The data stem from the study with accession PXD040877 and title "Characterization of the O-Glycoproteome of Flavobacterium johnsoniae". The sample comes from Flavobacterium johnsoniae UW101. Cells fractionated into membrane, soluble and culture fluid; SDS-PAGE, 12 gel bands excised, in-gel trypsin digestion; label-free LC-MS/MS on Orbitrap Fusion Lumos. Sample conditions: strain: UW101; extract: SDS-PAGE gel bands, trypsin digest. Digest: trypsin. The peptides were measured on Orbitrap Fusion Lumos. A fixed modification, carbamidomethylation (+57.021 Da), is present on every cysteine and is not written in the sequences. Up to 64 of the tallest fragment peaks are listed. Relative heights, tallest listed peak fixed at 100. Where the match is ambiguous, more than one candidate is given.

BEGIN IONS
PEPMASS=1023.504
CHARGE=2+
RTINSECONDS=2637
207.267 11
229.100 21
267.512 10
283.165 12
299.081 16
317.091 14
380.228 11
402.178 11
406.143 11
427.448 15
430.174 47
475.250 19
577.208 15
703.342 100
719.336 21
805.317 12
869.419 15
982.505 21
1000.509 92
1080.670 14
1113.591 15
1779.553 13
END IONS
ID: (ac)-CNLM(ox)LDKIPTVPMAQEK [probable, 90%]
Monoisotopic mass: 2044.9996 Da
Bond coverage: 8 of 16
Protein: RagB/SusD domain protein (Fjoh_4815, A5FAF6)
Location: 118-134
Taxon: Flavobacterium johnsoniae
Neutral mass: 2044.993 Da
Fragment matches: y_6 at 703.342, y_9 at 1000.509, b_3 at 430.174, y_9-H2O at 982.505, int(PM) at 229.100, y_4 at 475.250, b_2-H2O at 299.081, y_10 at 1113.591, b_7-CH4SO at 869.419, b_4 at 577.208, b_2 at 317.091, b_6 at 805.317, a_3 at 402.178